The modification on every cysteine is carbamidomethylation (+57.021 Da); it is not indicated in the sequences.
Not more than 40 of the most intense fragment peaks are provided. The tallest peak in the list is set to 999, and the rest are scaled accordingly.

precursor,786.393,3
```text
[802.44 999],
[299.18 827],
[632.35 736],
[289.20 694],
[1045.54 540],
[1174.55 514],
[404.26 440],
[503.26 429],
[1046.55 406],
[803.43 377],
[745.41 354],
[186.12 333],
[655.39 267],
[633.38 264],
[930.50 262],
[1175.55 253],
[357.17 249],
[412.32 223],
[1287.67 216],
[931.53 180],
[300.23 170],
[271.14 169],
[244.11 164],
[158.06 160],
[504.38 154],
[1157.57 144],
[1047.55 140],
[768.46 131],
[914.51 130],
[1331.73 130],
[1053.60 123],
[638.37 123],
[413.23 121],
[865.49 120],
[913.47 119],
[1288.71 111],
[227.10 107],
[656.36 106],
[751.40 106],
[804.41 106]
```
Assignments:
289.20,y2 +NR
404.26,y3 +D
503.26,y4 +V
632.35,y5 +E
745.41,y6 +L
802.44,y7 +G
930.50,y8 +Q
1045.54,y9 +D
1174.55,y10 +E
1287.67,y11 +L
186.12,b2 +NA
299.18,b3 +L
412.32,b4 +I
655.39,b6 +NE
768.46,b7 +L
913.47,y8-NH3
1157.57,y10-NH3
638.37,b6-NH3
751.40,b7-NH3
865.49,b8-NH3
1053.60,b10-NH3
158.06,a2 or y1-NH3
271.14,y2-H2O or a3
504.38,y4 13C
633.38,y5 13C
656.36,b6 13C
803.43,y7 13C
931.53,y8 13C
1046.55,y9 13C
1175.55,y10 13C
1288.71,y11 13C
Assignment: NALINELNSTLEDQGLEVDNR
Match confidence: 99%
Mods: none
Chemical formula: C97H161N29O39
Matched intensity: 88%
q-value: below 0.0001
Measured neutral mass: 2356.157 Da

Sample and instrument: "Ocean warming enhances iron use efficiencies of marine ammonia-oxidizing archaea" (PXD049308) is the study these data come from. The biological material was derived from Nitrosopumilus maritimus SCM1. Sample details: strain: SCM1; material: whole cells; medium: trace metal clean medium with 1 mM ammonia. Digested with trypsin. Spectra from Orbitrap Fusion. Fragment masses are of low resolution, good to about 0.5 m/z.